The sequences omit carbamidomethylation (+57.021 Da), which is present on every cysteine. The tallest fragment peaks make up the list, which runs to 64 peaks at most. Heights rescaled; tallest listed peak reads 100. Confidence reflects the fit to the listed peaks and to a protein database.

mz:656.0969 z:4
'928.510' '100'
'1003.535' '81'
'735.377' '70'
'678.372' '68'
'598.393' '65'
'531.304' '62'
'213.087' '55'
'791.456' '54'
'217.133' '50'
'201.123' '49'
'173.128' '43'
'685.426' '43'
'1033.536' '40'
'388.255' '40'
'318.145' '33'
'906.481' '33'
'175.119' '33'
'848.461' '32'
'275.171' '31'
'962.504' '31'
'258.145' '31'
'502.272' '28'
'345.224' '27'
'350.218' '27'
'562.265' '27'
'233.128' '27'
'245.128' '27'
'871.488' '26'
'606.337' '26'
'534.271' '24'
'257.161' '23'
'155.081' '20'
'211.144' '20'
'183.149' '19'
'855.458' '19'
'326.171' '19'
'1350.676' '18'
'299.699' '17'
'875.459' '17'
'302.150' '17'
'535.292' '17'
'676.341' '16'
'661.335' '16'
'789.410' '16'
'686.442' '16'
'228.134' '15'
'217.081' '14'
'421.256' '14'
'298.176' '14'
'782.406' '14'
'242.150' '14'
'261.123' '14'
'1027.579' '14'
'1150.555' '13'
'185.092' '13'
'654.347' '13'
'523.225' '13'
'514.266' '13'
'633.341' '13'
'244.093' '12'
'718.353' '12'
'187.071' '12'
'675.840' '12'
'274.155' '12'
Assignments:
  275.171 y(2)+
  388.255 y(3)+
  598.393 y(5)+
  299.699 y(5)++
  685.426 y(6)+
  871.488 y(8)+
  928.510 y(9)+
  1027.579 y(10)+
  201.123 b(2)+
  789.410 b(7)+
  1033.536 b(9)+
  1350.676 b(12)+
  675.840 b(12)++
  257.161 y(2)-H2O+
  258.145 y(2)-NH3+
  173.128 a(2)+
  244.093 internal-GGE
  298.176 internal-SPI
  302.150 internal-GPF
  318.145 internal-PYG
  562.265 internal-PFPYG
  661.335 internal-PYGPFV
  676.341 b(12)++ iso1
Proposed sequence: VTFDKPTPFPYGPFVGGESPIIQK
ID confidence: 90%
Mass error: +0.3 ppm; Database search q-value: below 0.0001; Source protein: Peptide/opine/nickel uptake family ABC transporter, periplasmic substrate-binding protein (SPO2814, Q5LPN4); Residues: 158-181; Taxon: Ruegeria pomeroyi; Precursor neutral mass: 2620.358 Da
Probable second peptide in the scan: IVHANAELNPDLFWAVR (3+, m/z 655.68): y(1)+ 175.119, y(3)+ 345.224, b(3)+ 350.218, b(4)+ 421.256, y(4)+ 531.304, b(6)+ 606.337, y(5)+ 678.372, b(7)+ 735.377, y(6)+ 791.456, b(8)+ 848.461, y(7)+ 906.481, b(9)+ 962.504, y(8)+ 1003.535

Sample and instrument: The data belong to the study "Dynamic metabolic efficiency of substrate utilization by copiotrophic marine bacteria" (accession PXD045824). Species listed for the study: Alteromonas macleodii and Ruegeria pomeroyi DSS-3. The sample: strain: DSS-3; material: cells; medium: glucose + acetate. Enzyme used for proteolysis: trypsin. MS/MS acquired on Orbitrap Fusion.